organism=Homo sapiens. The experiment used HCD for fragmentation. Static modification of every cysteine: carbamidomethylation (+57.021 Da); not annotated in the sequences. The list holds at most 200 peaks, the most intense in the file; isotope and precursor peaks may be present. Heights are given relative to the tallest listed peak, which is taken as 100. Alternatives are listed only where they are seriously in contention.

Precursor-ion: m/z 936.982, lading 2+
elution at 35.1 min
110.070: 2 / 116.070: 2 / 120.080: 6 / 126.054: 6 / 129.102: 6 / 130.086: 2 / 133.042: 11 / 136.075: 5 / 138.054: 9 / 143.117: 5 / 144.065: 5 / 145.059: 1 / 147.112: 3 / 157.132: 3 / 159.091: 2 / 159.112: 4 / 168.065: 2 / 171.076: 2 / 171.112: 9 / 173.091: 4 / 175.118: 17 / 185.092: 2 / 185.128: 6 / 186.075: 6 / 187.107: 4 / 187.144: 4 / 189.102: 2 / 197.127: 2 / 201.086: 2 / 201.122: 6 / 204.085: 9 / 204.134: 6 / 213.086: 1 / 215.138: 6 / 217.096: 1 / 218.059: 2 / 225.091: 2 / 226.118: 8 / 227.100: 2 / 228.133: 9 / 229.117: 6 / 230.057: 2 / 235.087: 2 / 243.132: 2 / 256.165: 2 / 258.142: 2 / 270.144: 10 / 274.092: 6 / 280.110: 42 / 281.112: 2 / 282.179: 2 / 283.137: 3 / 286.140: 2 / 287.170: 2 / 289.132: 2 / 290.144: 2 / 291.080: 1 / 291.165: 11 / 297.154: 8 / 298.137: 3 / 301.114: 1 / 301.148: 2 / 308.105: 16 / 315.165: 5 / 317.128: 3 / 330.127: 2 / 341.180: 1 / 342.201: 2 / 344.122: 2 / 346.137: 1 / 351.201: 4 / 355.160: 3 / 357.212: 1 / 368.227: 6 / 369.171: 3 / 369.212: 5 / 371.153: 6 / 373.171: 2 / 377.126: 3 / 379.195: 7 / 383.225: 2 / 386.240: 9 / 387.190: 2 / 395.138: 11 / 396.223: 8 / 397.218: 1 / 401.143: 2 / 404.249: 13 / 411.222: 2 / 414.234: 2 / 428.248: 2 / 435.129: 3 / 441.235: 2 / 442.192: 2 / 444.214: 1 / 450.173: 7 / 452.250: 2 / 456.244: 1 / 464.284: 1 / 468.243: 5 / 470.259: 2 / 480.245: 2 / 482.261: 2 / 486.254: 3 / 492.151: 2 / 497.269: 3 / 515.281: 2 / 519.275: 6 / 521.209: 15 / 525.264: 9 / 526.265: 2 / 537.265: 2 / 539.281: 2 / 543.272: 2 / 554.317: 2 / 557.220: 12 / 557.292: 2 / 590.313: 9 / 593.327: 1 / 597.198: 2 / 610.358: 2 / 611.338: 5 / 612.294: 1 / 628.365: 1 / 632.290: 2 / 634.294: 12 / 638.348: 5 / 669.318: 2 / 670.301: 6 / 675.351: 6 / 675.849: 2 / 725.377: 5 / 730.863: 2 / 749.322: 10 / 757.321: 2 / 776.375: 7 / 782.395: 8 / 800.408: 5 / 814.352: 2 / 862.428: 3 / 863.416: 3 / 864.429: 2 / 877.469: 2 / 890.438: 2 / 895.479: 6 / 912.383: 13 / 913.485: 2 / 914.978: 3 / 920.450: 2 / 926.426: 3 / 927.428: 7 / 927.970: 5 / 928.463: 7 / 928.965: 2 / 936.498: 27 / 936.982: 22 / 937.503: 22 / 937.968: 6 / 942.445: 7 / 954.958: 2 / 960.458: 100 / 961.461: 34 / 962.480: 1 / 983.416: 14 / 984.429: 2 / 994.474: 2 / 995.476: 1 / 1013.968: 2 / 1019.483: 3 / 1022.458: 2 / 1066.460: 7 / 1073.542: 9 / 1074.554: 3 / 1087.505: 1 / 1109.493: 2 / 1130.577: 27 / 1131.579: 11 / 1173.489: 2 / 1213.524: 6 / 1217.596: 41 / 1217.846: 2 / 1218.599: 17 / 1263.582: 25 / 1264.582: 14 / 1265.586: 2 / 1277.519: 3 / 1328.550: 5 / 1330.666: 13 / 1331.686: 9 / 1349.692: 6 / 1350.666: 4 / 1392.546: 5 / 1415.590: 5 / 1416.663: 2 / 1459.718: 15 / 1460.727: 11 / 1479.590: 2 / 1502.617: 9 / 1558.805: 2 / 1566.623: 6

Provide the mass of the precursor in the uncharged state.
(m/z − 1.00728) × 2 = 1871.949 Da.

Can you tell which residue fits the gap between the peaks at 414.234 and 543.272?
Gap: 129.038 | Match: glutamate (E) | Residue mass: 129.043

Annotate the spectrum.
147.112: y_1 +K
204.134: y_2 +G
291.165: y_3 +S
404.249: y_4 +L
519.275: y_5 +D
590.313: y_6 +A
776.375: y_8 +GE
960.458: y_10 +PS
1073.542: y_11 +L
1217.596: y_13 +SG
1459.718: y_15 +EL
171.112: b_2 +GL
228.133: b_3 +G
315.165: b_4 +S
414.234: b_5 +V
543.272: b_6 +E
800.408: b_9 +LSG
129.102: y_1-H2O
130.086: y_1-NH3
187.107: y_2-NH3
386.240: y_4-H2O
942.445: y_10-H2O
297.154: b_4-H2O
396.223: b_5-H2O
525.264: b_6-H2O
638.348: b_7-H2O
725.377: b_8-H2O
782.395: b_9-H2O
895.479: b_10-H2O
143.117: a_2
287.170: a_4
515.281: a_6
927.970: precursor-H2O++
928.463: precursor-NH3++
936.982: precursor++
145.059: internal-GS
173.091: internal-EA-CO
185.092: internal-PS
201.086: internal-EA
201.122: internal-LS
215.138: internal-EL-CO
229.117: internal-VE
243.132: internal-EL
258.142: internal-LGS
342.201: internal-VEL
357.212: internal-LGSV
371.153: internal-PSGE
373.171: internal-GSVE
442.192: internal-PSGEA
557.220: internal-PSGEAD
526.265: b_6-H2O isotope
928.965: precursor-NH3++ isotope
961.461: y_10 isotope
1074.554: y_11 isotope
1218.599: y_13 isotope
1460.727: y_15 isotope

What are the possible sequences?
1) GLGSVELSGLPSGEADLSGK [99%]
Probably co-isolated: CFSSDFM[Oxidation]AYDIACDR [z=2] - y_1 175.118, y_2 290.144, b_2 308.105, b_3 395.138, y_3 450.173, y_4 521.209, b_5 597.198, y_5 634.294, y_6 749.322, y_7 912.383, y_8 983.416, y_10 1277.519, y_11 1392.546, y_12 1479.590, y_13 1566.623